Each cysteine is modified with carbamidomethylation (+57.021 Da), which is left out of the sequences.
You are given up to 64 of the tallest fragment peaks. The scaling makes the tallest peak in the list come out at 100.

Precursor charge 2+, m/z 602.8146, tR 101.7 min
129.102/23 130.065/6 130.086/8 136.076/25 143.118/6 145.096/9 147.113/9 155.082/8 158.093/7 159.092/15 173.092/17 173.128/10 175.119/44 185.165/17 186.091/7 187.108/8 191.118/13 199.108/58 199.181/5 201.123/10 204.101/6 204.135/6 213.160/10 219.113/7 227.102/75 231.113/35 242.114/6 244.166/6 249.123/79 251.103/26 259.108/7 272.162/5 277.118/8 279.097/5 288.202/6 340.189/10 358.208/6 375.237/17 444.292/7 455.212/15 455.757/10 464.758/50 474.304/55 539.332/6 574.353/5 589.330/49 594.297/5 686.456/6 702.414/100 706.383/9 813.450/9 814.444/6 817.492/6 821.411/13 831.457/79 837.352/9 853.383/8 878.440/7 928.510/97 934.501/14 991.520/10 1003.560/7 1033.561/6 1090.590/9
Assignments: y1-NH3 at 158.093, int. SL-CO at 173.128, y1 at 175.119, int. VS at 187.108, int. PE-CO at 199.108, int. SL at 201.123, int. PE at 227.102, a2 at 249.123, b2-H2O at 259.108, b2 at 277.118, y2 at 288.202, int. PEL at 340.189, y3-NH3 at 358.208, y3 at 375.237, int. PELD at 455.212, y8-H2O++ at 455.757, y8++ at 464.758, y4 at 474.304, y5 at 589.330, prec-NH3++ at 594.297, y6 at 702.414, y7-H2O at 813.450, y7 at 831.457, y8 at 928.510
Call: EFPELDVSLR
Certainty: 99%
Calculated mass: 1203.6136 Da; Error: +0.9 ppm; Explained intensity: 67%; Bond coverage: 8 of 9; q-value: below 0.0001; Protein match: RNA-binding transcription accessory protein (yhgF, Q1LP08); Protein positions: 444-453; Precursor neutral mass: 1203.615 Da

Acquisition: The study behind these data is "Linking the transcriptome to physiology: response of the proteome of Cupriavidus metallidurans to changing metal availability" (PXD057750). Sample source (organism): Cupriavidus metallidurans CH34. The sample: medium: Tris-buffered mineral salt medium with sodium gluconate. The protease used was trypsin. Spectra from Orbitrap Exploris 480, fragmentation method HCD.